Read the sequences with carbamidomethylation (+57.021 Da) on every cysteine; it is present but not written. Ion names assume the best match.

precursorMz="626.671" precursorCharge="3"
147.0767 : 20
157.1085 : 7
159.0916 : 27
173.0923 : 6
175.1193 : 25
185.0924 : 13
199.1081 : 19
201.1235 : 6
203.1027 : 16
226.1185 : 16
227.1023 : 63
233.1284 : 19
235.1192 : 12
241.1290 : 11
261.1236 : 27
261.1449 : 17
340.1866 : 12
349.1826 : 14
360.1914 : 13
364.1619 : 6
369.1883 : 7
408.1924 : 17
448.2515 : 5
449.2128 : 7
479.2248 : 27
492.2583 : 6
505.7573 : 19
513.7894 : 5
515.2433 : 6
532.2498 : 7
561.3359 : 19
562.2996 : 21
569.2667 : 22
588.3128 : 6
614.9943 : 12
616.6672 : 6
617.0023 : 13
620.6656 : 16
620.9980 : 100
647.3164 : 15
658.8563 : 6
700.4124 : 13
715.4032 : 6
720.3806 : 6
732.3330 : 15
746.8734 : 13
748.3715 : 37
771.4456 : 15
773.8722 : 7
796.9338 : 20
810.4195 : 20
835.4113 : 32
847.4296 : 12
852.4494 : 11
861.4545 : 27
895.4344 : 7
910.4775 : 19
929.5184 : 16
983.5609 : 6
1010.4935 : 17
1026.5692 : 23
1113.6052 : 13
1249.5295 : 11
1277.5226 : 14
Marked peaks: 621.00 -> precursor-NH3+++; 748.37 -> b5; 835.41 -> b6; 861.45 -> y15++; 159.09 -> immonium W; 175.12 -> y1; 1026.57 -> y10-NH3; 562.30 -> b4; 796.93 -> y14++; 561.34 -> y5; 929.52 -> y9-NH3; 620.67 -> precursor-H2O+++; 771.45 -> y7-NH3; 349.18 -> y3; 1113.61 -> y11-NH3; 185.09 -> SP internal; 700.41 -> y6-NH3; 852.45 -> b15++; 157.11 -> y1-H2O; 449.21 -> b3; 715.40 -> y13++; 720.38 -> a5; 658.86 -> y12++; 448.25 -> y4; 513.79 -> y10-NH3++
Peptide matches: {"REYLWSPSAARLVSSR": "99%"}
Calculated mass: 1876.9908 Da
Explained intensity: 46%
Protein match: Neuropilin-2 (Nrp2, O35375)
Residues the ladder does not order: P7-R11

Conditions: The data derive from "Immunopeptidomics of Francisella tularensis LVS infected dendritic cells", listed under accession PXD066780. MHC-II (I-Ab) complexes were immunoprecipitated with Y-3P antibody, acid-eluted and cleaned by SCX and C18 solid-phase extraction. Bacterial pellets were lysed in SDC and digested with Lys-C/trypsin. Nano-LC C18 reversed phase with positive-mode HCD DDA on a Q Exactive. A protease was not used on the sample before the peptides were measured. Instrument | Q Exactive.